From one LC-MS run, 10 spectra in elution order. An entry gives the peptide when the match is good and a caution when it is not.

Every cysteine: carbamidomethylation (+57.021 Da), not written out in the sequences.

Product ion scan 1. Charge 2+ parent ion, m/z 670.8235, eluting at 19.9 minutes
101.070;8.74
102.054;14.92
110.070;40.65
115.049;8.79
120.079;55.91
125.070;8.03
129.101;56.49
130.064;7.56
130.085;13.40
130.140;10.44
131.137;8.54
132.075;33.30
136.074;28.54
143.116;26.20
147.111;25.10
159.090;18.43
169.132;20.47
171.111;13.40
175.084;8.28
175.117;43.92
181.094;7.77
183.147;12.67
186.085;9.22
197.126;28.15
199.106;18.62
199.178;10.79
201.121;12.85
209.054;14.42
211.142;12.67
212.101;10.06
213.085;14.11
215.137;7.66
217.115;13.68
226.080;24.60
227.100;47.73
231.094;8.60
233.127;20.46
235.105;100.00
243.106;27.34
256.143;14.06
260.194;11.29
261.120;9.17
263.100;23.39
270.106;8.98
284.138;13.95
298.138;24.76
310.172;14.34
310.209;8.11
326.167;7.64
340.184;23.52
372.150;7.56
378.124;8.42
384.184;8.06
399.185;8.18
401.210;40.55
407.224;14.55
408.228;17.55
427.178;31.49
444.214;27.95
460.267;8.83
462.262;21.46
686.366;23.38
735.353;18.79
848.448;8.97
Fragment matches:
y1-H2O	129.101
b2	243.106
y1	147.111
b2-NH3	226.080
y6	686.366
immonium W	159.090
immonium E	102.054
y1-NH3	130.085
y2	260.194
immonium Q	101.070
b3	372.150
Best hit: NQEPWPEAEIK
Posterior probability: 75%

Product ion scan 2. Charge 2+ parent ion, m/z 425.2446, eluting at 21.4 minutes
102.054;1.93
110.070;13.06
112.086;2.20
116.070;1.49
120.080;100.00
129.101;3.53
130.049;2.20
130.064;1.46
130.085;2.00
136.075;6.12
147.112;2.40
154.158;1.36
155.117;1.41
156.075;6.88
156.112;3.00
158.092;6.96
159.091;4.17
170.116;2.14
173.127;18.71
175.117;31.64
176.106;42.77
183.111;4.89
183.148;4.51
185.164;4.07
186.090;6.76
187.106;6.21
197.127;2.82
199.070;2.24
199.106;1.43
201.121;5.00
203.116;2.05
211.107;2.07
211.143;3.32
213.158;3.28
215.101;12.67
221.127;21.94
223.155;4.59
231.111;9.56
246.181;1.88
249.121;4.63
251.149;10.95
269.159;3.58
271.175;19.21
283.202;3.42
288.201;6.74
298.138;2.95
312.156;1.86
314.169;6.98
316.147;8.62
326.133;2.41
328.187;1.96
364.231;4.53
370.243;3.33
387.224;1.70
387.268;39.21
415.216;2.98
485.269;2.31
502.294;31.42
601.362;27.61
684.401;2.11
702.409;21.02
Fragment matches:
immonium F	120.080
y3	387.268
y1	175.117
y4	502.294
y5	601.362
a2	221.127
y6	702.409
y2-NH3	271.175
int. TV-CO	173.127
int. VD	215.101
b2-H2O	231.111
int. TVD	316.147
int. VDV	314.169
y1-NH3	158.092
y2	288.201
int. VD-CO	187.106
int. TV	201.121
int. TV-H2O	183.111
b2	249.121
int. VL-CO	185.164
y3-NH3	370.243
int. VL	213.158
int. TVDV	415.216
int. TVD-H2O	298.138
y4-NH3	485.269
immonium R-NH3	112.086
y6-H2O	684.401
Best hit: FTVDVLR
Posterior probability: 99%

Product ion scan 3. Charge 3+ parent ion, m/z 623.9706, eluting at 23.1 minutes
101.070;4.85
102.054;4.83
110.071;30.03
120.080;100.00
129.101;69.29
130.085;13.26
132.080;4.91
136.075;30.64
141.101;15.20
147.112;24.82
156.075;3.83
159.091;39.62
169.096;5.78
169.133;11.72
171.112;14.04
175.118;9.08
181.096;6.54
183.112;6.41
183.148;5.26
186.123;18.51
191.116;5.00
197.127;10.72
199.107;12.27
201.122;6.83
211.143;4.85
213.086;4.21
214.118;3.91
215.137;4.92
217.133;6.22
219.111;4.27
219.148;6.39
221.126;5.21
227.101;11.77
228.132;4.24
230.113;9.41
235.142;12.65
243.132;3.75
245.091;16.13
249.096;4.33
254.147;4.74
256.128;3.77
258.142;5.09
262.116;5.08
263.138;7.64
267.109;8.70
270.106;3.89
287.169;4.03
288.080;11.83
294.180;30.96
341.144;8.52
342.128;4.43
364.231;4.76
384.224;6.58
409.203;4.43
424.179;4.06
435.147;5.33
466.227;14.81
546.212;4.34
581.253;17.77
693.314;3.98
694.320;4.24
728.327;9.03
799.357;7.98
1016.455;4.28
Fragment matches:
immonium F	120.080
y1-H2O	129.101
y2	294.180
y1	147.112
y5	581.253
y4	466.227
y1-NH3	130.085
int. N[Deamidated]GD	288.080
a2	169.133
b2	197.127
y6	728.327
int. PEN	341.144
y7	799.357
int. PTGK	384.224
int. FN[Deamidated]GD	435.147
immonium E	102.054
y3	409.203
int. TGK	287.169
int. PTG	256.128
Best hit: VPTGKPENTFAFN[Deamidated]GDFK
Posterior probability: 99%

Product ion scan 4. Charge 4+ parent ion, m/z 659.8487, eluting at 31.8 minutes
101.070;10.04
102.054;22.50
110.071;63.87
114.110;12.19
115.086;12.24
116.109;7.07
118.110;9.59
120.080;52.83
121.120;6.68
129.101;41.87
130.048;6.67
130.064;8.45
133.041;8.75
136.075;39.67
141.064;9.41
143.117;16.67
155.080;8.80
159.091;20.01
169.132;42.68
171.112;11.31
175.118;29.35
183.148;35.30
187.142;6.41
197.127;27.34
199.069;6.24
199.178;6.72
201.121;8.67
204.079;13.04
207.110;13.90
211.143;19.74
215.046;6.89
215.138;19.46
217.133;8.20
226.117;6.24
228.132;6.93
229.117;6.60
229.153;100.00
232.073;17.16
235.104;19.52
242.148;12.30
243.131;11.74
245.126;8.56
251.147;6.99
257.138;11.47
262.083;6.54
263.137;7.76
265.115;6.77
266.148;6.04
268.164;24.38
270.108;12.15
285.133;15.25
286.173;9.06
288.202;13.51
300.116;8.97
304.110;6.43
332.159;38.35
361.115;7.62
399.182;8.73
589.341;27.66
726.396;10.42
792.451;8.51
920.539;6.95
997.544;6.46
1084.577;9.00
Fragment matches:
immonium H	110.071
immonium Y	136.075
a2	183.148
y1	175.118
immonium E	102.054
b2	211.143
y2	288.202
y6	792.451
Best hit: PIYEGDKPPPHAVEADKEIYVIR
Posterior probability: 35%

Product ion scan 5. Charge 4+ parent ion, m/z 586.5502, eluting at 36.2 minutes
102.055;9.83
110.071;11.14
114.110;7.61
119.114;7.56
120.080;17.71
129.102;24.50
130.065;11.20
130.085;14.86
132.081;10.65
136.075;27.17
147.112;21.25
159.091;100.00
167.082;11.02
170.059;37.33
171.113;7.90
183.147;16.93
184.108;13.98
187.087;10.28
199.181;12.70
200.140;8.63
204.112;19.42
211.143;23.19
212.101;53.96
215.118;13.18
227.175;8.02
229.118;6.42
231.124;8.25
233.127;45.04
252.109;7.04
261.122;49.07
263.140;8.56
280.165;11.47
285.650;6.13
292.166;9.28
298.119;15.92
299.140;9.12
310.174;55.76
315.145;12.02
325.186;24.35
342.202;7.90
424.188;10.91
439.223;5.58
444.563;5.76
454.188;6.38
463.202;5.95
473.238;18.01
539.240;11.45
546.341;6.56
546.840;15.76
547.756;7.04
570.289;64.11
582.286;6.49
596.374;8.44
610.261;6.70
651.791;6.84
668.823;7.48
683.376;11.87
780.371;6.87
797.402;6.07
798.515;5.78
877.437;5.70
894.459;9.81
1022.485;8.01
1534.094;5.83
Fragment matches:
immonium W	159.091
y4	570.289
y2	310.174
int. PN	212.101
int. PY	261.122
int. PY-CO	233.127
immonium Y	136.075
y1-H2O	129.102
int. LPN	325.186
int. LP	211.143
y1	147.112
y3	473.238
int. LP-CO	183.147
b2-NH3	298.119
y1-NH3	130.085
int. PN-CO	184.108
b2	315.145
y5	683.376
b9-NH3^2+	539.240
immonium H	110.071
int. PYY	424.188
immonium E	102.055
y7	894.459
y2-H2O	292.166
int. LG	171.113
b11^2+	668.823
b9^2+	547.756
parent-NH3^4+	582.286
int. N[Deamidated]L	229.118
b7-NH3^2+	454.188
y4^2+	285.650
y7-NH3	877.437
y7-NH3^2+	439.223
Best hit: WQNDKHN[Deamidated]LGLELPNLPYYK
Posterior probability: 50%
Alternatives: WQN[Deamidated]DKHNLGLELPNLPYYK [40%]
The doubt is over which residue is modified.

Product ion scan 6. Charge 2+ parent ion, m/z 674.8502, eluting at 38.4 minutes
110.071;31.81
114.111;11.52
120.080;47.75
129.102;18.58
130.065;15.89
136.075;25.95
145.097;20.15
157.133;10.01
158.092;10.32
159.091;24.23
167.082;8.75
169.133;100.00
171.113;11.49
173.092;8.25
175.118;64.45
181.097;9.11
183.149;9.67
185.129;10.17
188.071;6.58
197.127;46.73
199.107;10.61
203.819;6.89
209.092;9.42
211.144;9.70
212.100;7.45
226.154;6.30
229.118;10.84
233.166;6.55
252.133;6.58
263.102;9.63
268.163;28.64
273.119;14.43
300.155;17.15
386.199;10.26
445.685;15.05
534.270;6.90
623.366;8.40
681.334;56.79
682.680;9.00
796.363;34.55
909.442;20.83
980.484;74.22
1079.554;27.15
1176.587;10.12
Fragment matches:
int. PV-CO	169.133
y8	980.484
y1	175.118
y5	681.334
immonium F	120.080
int. PV	197.127
y6	796.363
int. PVA	268.163
y9	1079.554
y7	909.442
a2	145.097
int. ALD	300.155
y2-NH3	273.119
int. VA	171.113
int. LD	229.118
int. TP	199.107
y1-NH3	158.092
y3-NH3	386.199
int. AL	185.129
y10	1176.587
int. AL-CO	157.133
int. DF	263.102
int. TP-H2O	181.097
b2	173.092
y4	534.270
b3-H2O	252.133
Best hit: ATPVALDFMLDR
Posterior probability: 99%

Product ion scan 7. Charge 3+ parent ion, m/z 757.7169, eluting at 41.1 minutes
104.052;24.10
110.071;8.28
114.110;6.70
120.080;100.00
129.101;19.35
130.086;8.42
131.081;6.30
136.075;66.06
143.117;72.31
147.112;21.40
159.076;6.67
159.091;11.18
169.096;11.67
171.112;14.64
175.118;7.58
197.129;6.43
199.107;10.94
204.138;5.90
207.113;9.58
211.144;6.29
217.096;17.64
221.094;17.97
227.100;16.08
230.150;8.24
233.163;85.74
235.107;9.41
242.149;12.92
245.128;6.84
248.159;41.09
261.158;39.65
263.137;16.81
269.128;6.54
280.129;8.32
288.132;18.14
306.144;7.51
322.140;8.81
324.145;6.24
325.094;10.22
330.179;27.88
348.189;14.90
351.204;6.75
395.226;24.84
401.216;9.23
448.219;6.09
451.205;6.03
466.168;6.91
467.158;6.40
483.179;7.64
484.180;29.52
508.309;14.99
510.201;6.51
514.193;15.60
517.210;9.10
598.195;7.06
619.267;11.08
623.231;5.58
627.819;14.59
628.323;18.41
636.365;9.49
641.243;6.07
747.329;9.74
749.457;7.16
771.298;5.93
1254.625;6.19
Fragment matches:
immonium F	120.080
a2	143.117
immonium Y	136.075
y2	248.159
int. LFS-H2O	330.179
y3	395.226
immonium M	104.052
y1	147.112
y1-H2O	129.101
int. FSA-H2O	288.132
y4	508.309
int. LFS	348.189
b2	171.112
y5	636.365
int. SAY	322.140
y1-NH3	130.086
y2-H2O	230.150
int. FSA	306.144
y6	749.457
Best hit: AVYM[Oxidation]ALFSAYPEYIQLFTK
Posterior probability: 85%

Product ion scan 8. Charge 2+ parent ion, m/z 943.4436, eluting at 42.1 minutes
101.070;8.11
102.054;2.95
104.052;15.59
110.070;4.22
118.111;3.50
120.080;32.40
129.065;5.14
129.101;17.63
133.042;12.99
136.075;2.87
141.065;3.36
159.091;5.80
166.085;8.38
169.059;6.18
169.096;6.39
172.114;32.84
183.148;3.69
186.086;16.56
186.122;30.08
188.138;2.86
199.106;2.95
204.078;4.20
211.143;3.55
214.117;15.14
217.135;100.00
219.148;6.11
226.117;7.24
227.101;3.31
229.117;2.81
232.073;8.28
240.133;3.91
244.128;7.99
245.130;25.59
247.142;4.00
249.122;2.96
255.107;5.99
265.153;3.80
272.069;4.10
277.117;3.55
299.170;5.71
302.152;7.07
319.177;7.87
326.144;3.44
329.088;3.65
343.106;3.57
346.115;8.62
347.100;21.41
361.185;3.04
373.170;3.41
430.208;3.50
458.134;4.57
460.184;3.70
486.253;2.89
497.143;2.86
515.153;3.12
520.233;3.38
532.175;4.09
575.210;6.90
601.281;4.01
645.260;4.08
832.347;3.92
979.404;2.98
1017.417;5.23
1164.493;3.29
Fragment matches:
a2	217.135
immonium F	120.080
b2	245.130
int. CAD	347.100
immonium M	104.052
immonium C(cam)	133.042
int. GQC	346.115
y1	166.085
immonium Q	101.070
b3	302.152
int. IGQ	299.170
y2-H2O	247.142
y2	265.153
int. CADL	460.184
b4	430.208
int. DKE	373.170
int. DKEF	520.233
y3-H2O	361.185
immonium E	102.054
int. LDKE	486.253
Best hit: MIGQCADLDKEFVNVF
Posterior probability: 60%

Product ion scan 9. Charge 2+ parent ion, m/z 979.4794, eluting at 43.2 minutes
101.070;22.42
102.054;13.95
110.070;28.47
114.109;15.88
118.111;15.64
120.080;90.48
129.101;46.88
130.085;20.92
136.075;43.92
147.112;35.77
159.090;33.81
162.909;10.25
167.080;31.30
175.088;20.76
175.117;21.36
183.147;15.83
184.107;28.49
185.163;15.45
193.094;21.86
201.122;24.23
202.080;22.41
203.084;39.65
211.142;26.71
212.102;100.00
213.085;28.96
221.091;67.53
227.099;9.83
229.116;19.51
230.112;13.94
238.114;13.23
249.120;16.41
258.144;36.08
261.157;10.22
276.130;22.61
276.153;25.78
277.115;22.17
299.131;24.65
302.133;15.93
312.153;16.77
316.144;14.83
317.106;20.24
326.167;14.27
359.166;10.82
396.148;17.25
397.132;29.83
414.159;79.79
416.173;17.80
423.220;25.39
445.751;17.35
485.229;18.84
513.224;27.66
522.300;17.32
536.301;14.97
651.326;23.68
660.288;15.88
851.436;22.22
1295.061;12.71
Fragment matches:
immonium F	120.080
int. PNSD	414.159
b2	221.091
y1-H2O	129.101
immonium Y	136.075
b2-H2O	203.084
y2-H2O	258.144
y1	147.112
int. PNSDV	513.224
y2	276.153
y3	423.220
int. PNS	299.131
y5	651.326
immonium Q	101.070
y7	851.436
a2	193.094
y1-NH3	130.085
int. NSD	317.106
int. NSDV	416.173
int. SDV	302.133
int. PNSDVF	660.288
y4	536.301
immonium E	102.054
Best hit: YGVPNSDVFQTVDLFEK
Posterior probability: 90%

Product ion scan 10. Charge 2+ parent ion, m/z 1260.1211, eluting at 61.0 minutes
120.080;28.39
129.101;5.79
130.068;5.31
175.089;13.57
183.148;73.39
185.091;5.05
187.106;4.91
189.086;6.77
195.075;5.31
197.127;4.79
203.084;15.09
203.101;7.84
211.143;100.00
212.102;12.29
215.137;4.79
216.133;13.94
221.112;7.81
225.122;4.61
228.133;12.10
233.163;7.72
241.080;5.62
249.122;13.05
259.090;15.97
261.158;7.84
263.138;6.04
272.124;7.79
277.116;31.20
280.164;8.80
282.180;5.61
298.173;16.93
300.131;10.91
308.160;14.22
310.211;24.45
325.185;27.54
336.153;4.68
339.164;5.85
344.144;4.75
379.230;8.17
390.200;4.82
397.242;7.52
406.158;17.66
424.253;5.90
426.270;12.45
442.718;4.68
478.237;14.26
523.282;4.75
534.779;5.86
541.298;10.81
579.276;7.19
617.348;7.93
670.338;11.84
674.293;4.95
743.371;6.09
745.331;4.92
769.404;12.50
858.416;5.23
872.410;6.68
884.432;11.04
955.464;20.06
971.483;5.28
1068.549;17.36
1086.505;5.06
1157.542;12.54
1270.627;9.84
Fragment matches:
immonium F	120.080
b2	203.084
a2	175.089
b11	1157.542
b12	1270.627
y6	617.348
y2-H2O	203.101
y2	221.112
b11^2+	579.276
b8	872.410
b7	743.371
b9	971.483
b10	1086.505
Best hit: MAPLSKDEVDALFEELNPLVSTT
Posterior probability: 90%

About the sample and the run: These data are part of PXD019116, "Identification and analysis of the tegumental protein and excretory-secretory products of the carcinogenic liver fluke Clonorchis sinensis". The study covers Rattus norvegicus and Clonorchis sinensis. Proteome characterisation of adult Clonorchis sinensis liver flukes, a carcinogenic parasite, to find excretory-secretory products, tegument proteins and outer surface proteins. Three fractions were each analysed once: 6-h culture supernatant, sequentially extracted tegument, and surface-biotinylated proteins purified by streptavidin. Sample conditions: time: adult stage. Proteins were cut into peptides with trypsin. Acquired on LTQ Orbitrap Elite.